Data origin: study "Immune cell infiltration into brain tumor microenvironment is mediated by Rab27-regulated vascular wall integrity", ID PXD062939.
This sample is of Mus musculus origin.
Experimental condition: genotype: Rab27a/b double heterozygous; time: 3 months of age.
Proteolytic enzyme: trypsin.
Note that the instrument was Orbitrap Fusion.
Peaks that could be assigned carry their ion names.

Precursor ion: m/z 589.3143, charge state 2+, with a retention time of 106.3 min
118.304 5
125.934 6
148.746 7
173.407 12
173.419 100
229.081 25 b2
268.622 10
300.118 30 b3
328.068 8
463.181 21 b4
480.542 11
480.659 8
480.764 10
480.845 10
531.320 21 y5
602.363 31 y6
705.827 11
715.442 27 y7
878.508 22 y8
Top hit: [+27.9949]-EAAYLAGLVSR - 90%
PTMs: formylation on the N-terminus
Chemical formula: C52H84N14O17
Precursor error: +0.1 ppm
Explained intensity: 47%
Bond coverage: 5 of 10
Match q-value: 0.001
Protein: Heat shock 70 kDa protein 12B (Hspa12b, Q9CZJ2)
Observed mass: 1176.614 Da
Order taken from the database: E1-A2, G7-R11